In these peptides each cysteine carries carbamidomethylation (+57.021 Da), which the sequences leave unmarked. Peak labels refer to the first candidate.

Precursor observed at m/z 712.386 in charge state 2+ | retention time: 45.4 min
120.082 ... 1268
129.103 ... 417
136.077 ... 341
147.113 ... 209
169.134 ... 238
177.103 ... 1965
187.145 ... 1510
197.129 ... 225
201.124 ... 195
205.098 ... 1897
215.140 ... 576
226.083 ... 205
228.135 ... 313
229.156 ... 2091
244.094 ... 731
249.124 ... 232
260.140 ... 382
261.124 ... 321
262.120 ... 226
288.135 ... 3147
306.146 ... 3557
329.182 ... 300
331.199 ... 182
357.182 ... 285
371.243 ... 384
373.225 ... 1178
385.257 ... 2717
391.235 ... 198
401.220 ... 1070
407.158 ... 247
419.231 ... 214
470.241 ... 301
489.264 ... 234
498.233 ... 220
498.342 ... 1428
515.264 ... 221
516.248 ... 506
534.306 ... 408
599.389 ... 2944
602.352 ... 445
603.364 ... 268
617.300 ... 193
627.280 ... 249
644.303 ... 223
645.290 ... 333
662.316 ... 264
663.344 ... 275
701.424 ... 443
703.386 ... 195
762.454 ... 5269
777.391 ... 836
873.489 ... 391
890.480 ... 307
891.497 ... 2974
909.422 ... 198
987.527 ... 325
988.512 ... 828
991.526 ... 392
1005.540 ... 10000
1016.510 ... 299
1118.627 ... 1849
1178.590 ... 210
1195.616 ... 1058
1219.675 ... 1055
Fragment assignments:
229.156  y2 +PL
385.257  y3 +R
498.342  y4 +I
599.389  y5 +T
762.454  y6 +Y
891.497  y7 +E
1005.540  y8 +N
1118.627  y9 +I
1219.675  y10 +T
205.098  b2 +GF
306.146  b3 +T
419.231  b4 +I
662.316  b6 +NE
1195.616  b10
873.489  y7-H2O
987.527  y8-H2O
988.512  y8-NH3
288.135  b3-H2O
401.220  b4-H2O
515.264  b5-H2O
516.248  b5-NH3
644.303  b6-H2O
645.290  b6-NH3
1178.590  b10-NH3
177.103  a2
391.235  a4
703.386  parent-H2O++
187.145  int(TI-CO)
197.129  int(TI-H2O)
215.140  int(TI)
226.083  int(NE-H2O)
228.135  int(IN)
244.094  int(NE)
249.124  int(FT)
329.182  int(TIN)
371.243  int(TIR)
407.158  int(NEY)
534.306  int(YTIR)
120.082  F immonium
136.077  Y immonium
Candidates:
#1 GFTINEYTIRPL - 99%
Modified residues: none | Formula: C66H102N16O19 | Monoisotopic mass: 1422.7507 Da | Bonds covered: 9 of 11 | Protein match: DNA polymerase beta (POLB, P06746) | Position in protein: 290-301 | Protein's organism: Homo sapiens | Residues the ladder does not order: G1-F2, P11-L12

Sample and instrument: The sample material stems from Homo sapiens. Fragmentation | HCD.